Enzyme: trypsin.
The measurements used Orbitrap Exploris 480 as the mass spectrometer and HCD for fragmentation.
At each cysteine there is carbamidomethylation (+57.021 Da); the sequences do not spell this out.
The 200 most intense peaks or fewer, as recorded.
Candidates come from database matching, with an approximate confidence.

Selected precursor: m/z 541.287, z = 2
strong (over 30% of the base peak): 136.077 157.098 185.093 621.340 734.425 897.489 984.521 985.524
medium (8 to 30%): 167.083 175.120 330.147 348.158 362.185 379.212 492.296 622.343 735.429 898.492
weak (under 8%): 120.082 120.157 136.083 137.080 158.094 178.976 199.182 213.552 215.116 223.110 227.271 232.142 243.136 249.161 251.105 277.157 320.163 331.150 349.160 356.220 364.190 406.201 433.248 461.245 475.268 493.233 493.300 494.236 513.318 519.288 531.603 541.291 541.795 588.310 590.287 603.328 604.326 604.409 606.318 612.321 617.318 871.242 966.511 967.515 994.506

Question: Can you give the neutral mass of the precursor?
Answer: The calculation (m/z − 1.00728) × 2 returns 1080.559 Da.

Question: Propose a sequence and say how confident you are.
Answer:
- PSYIEIFGR 99%

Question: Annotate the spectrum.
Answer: Imm-F = 120.08; Imm-Y = 136.08; Imm-Y+i = 137.08; a2 = 157.10; y1-17 = 158.09; b2-18 = 167.08; y1 = 175.12; b2 = 185.09; y2-17 = 215.12; int(SY-28) = 223.11; y2 = 232.14; int(IE) = 243.14; int(YI-28) = 249.16; int(SY) = 251.11; int(YI) = 277.16; a3 = 320.16; b3-18 = 330.15; b3-18+i = 331.15; b3 = 348.16; b3+i = 349.16; int(IEI) = 356.22; y3-17 = 362.19; int(SYI) = 364.19; y3 = 379.21; int(YIE) = 406.20; a4 = 433.25; b4 = 461.25; y4-17 = 475.27; y4 = 492.30; int(SYIE) = 493.23; y4+i = 493.30; int(SYIE)+i = 494.24; int(YIEI) = 519.29; parent(2+) = 541.29; b5 = 590.29; y5-18 = 603.33; y5-18+i = 604.33; y5 = 621.34; y5+i = 622.34; y6 = 734.43; y6+i = 735.43; y7 = 897.49; y7+i = 898.49; y8-18 = 966.51; y8-18+i = 967.52; y8 = 984.52; y8+i = 985.52